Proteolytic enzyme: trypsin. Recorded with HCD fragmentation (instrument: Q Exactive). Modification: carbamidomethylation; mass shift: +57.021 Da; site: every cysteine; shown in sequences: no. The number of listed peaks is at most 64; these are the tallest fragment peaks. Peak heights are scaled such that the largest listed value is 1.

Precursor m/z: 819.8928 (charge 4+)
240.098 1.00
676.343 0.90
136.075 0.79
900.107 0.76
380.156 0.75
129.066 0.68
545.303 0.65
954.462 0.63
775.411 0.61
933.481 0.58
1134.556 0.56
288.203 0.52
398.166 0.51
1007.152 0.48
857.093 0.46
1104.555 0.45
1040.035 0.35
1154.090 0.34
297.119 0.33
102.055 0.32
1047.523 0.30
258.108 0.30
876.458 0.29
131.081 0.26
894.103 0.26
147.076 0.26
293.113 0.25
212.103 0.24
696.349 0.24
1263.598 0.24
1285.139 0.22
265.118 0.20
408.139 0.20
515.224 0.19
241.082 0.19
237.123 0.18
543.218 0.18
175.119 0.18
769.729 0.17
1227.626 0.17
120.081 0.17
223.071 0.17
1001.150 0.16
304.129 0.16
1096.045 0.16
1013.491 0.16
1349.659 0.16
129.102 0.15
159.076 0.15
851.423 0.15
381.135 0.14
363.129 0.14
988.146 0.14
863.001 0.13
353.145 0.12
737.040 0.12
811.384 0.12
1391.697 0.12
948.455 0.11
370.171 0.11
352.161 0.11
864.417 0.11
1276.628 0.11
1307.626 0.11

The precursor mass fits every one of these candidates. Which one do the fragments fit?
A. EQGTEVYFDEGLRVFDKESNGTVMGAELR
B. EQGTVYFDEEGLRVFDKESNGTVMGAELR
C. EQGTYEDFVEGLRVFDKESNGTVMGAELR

C (EQGTYEDFVEGLRVFDKESNGTVMGAELR).

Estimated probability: 99%
Peak labels:
| m/z | ion |
|---|---|
| 175.119 | y1+ |
| 288.203 | y2+ |
| 545.303 | y5+ |
| 676.343 | y6+ |
| 775.411 | y7+ |
| 876.458 | y8+ |
| 933.481 | y9+ |
| 1047.523 | y10+ |
| 1134.556 | y11+ |
| 1263.598 | y12+ |
| 1391.697 | y13+ |
| 696.349 | y13++ |
| 1040.035 | y19++ |
| 1104.555 | y20++ |
| 1154.090 | y21++ |
| 769.729 | y21+++ |
| 1227.626 | y22++ |
| 1285.139 | y23++ |
| 857.093 | y23+++ |
| 1349.659 | y24++ |
| 900.107 | y24+++ |
| 954.462 | y25+++ |
| 988.146 | y26+++ |
| 1007.152 | y27+++ |
| 258.108 | b2+ |
| 1096.045 | y20-NH3++ |
| 1276.628 | y23-NH3++ |
| 240.098 | b2-H2O+ |
| 241.082 | b2-NH3+ |
| 297.119 | b3-H2O+ |
| 398.166 | b4-H2O+ |
| 102.055 | a1+ |
| 129.066 | int GA |
| 131.081 | int GT-CO |
| 159.076 | int GT |
| 237.123 | int TY-CO |
| 265.118 | int TY |
| 293.113 | int YE |
| 408.139 | int YED |
| 120.081 | Imm-F |
| 136.075 | Imm-Y |